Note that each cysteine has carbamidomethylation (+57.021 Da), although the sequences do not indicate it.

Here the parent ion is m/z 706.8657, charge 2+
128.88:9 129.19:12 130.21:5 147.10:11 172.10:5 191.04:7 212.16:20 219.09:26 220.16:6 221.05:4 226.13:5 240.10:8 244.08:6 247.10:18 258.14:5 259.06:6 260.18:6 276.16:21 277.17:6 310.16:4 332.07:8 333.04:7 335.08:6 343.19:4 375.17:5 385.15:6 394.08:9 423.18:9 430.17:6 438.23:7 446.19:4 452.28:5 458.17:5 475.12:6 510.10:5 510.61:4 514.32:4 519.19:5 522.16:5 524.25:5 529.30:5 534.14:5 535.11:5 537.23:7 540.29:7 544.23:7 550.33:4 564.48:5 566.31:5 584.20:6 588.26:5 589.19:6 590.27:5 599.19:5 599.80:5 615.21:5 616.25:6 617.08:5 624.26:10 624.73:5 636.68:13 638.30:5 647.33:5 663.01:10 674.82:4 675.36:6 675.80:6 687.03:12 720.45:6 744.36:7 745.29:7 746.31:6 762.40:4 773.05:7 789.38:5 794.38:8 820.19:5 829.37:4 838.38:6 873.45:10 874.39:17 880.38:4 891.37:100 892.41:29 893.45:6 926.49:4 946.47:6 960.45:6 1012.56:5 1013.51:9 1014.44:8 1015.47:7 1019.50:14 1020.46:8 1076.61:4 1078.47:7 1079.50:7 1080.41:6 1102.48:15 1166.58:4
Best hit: FVM[Oxidation]KPGLSNFEK - 99%
Formula: C65H101N15O18S; Monoisotopic mass: 1411.7170 Da; Error: -0.1 ppm; Intensity explained: 40%; Cleavages seen: 9 of 11; Precursor neutral mass: 1411.717 Da; Residues the ladder does not order: F1-V2, G6-L7
Annotated peaks: y1+ = 147.10; y2+ = 276.16; y3+ = 423.18; y4+ = 537.23; y5+ = 624.26; y7+ = 794.38; y8+ = 891.37; y9+ = 1019.50; y10+ = 1166.58; b2+ = 247.10; b3+ = 394.08; b4+ = 522.16; b7+ = 789.38; y2-H2O+ = 258.14; y2-NH3+ = 259.06; y4-H2O+ = 519.19; y8-H2O+ = 873.45; y8-NH3+ = 874.39; a2+ = 219.09; y8+ M+1 = 892.41; y9+ M+1 = 1020.46

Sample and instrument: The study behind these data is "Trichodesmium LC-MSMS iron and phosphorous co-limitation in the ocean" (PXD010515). Species sampled: Trichodesmium erythraeum IMS101. Trichodesmium erythraeum IMS101 was grown under replete, iron-limited, phosphorus-limited and Fe/P co-limited conditions. Cell lines had been selected under 380 or 750 ppm CO2 for about 7 years. The study compares label-free proteomes across nutrient and CO2 treatments with three biological replicates each. Conditions of this sample: strain: IMS101. The digestion used trypsin. Recorded on Orbitrap Fusion. Fragments were measured at unit resolution, so match them within 0.5 m/z.